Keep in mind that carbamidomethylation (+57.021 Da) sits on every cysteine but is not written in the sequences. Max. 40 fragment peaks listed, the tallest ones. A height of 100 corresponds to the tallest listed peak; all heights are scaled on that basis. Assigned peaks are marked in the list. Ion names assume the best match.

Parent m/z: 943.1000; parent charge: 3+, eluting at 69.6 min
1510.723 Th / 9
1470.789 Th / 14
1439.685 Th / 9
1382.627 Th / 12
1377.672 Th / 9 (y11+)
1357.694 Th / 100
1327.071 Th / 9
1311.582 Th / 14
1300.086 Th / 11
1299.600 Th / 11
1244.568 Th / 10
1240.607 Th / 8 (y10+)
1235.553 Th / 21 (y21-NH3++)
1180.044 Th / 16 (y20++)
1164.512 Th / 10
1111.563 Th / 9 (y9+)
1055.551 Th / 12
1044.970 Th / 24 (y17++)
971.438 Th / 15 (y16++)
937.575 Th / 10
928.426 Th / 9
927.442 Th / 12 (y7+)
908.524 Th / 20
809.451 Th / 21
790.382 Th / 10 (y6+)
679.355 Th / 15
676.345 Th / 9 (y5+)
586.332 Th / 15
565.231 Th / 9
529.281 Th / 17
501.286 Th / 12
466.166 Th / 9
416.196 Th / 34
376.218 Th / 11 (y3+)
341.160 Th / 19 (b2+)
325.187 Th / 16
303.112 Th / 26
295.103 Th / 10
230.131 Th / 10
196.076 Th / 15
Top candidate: [+26.0157]-WQQGNVFSCSVMHEALHNHYTQK (85%) or anything else (15%)
Modified residues: an acetaldehyde adduct on the N-terminus
Theoretical neutral mass: 2826.2755 Da
Error: +0.9 ppm
Cleavages seen: 11 of 22
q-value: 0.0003
Order not shown by the fragments: W1-Q2, G4-V6, S8-M12, A15-L16, H19-Y20, T21-K23

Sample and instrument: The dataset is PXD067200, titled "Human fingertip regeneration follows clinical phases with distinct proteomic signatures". The material is from Homo sapiens. Conditions of this sample: material: wound fluid; clinical group: fingertip amputation wound; treatment: silicone finger cap. Protease: trypsin. The measurements were made on Q Exactive HF.